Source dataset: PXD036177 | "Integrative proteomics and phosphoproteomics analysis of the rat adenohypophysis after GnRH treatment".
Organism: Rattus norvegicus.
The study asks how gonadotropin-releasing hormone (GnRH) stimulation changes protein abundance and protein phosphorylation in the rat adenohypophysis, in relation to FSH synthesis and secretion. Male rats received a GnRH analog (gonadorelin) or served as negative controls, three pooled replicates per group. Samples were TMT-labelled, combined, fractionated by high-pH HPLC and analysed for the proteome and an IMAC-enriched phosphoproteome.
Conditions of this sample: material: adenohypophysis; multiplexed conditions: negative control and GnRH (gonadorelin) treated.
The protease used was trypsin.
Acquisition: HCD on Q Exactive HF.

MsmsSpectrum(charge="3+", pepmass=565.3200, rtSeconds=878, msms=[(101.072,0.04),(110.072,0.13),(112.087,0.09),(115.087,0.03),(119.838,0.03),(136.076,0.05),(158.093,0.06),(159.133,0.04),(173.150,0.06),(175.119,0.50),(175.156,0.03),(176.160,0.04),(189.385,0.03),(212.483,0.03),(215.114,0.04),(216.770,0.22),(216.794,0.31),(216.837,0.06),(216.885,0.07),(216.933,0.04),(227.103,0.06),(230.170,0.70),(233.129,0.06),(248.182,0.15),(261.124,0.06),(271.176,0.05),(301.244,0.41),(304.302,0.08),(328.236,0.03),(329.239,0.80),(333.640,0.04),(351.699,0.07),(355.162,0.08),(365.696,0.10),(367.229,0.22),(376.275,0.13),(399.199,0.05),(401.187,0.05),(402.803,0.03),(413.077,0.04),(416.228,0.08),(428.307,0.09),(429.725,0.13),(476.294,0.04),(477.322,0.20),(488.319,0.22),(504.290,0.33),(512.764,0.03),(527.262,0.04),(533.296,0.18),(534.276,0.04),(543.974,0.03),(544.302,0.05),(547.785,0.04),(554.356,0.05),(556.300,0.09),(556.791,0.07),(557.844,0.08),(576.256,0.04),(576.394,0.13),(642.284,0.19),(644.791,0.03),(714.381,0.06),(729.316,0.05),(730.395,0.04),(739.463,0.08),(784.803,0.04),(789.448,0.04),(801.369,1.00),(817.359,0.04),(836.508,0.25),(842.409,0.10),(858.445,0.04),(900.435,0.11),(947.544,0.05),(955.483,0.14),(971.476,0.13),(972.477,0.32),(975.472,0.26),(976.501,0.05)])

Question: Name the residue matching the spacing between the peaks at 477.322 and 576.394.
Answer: A residue mass of 99.068, that of valine (V), matches the observed gap of 99.072.

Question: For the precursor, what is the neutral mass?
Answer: 1692.938 Da, obtained as 3 × (m/z − 1.00728).

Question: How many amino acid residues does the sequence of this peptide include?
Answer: Length: 10 residues.

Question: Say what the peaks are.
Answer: 230.17 = intact tag, 504.29 = b2, 836.51 = y5, 367.23 = b1, 477.32 = y2, 955.48 = b6, 429.73 = b5^2, 110.07 = imm H, 376.28 = y1, 576.39 = y3, 365.70 = b4^2, 739.46 = y4, 355.16 = PEQ internal, 947.54 = y6-NH3, 136.08 = imm Y, 730.40 = b4, 858.45 = b5, 476.29 = a2, 101.07 = imm Q

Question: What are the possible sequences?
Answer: [TMT6plex]-HHPEQPYVTK[TMT6plex] - 99%
Likely co-fragmented peptide: [TMT6plex]-HC[Carbamidomethyl]DSILR (2+), giving 175.12 = y1, 488.32 = y4, 527.26 = b2, 642.28 = b3, 729.32 = b4, 842.41 = b5